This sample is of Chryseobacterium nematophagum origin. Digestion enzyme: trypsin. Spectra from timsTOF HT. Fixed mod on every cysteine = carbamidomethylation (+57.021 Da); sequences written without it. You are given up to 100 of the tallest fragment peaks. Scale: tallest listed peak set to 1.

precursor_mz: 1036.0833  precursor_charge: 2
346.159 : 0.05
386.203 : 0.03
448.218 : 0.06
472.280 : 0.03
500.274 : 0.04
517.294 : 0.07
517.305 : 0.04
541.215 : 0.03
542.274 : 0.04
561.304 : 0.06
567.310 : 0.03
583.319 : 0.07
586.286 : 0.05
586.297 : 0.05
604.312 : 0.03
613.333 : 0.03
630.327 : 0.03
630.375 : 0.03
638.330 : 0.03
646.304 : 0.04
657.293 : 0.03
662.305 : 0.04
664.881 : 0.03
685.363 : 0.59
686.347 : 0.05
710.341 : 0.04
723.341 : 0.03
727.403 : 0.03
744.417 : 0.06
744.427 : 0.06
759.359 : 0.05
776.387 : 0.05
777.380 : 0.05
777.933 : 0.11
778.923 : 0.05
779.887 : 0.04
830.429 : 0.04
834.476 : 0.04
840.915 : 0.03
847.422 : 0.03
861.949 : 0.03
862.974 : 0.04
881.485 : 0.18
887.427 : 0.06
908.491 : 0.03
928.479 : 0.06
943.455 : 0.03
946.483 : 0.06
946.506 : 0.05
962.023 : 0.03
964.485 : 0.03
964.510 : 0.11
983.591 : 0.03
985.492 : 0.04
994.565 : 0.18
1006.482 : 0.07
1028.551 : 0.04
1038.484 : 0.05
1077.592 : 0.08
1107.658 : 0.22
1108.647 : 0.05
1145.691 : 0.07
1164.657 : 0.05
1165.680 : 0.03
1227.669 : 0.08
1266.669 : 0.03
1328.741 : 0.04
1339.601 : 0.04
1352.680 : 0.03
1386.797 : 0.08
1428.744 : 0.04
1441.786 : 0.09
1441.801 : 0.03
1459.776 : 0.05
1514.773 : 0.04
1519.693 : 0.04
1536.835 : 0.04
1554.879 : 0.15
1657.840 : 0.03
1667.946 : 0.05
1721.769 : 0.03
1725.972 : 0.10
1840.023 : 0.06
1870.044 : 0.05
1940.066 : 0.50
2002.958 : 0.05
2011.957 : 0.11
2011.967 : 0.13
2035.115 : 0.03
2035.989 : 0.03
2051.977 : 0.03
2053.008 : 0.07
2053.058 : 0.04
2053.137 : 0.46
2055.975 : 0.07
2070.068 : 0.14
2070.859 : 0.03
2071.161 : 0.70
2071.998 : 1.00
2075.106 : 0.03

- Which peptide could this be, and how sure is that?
  SNRIDVPVLLGYNLLGNTL - confident

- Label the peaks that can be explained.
  - y5, 517.294
- y6, 630.375
- y7, 744.427
- y9, 964.510
- y10, 1077.592
- y13, 1386.797
- y17, 1870.044
- b5, 586.297
- b6, 685.363
- b8, 881.485
- b9, 994.565
- b10, 1107.658
- b11, 1164.657
- b13, 1441.786
- b14, 1554.879
- b14^2+, 777.933
- b15, 1667.946
- b15^2+, 834.476
- b16^2+, 862.974
- b18, 1940.066
- y4-H2O, 386.203
- y5-NH3, 500.274
- y7-NH3, 727.403
- y9-H2O, 946.506
- b14-H2O, 1536.835
- b18-NH3^2+, 962.023
- precursor, 2071.161
- LGYN internal, 448.218

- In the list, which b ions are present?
  b5, b6, b8, b9, b10, b11, b13, b14, b15, b16 and b18.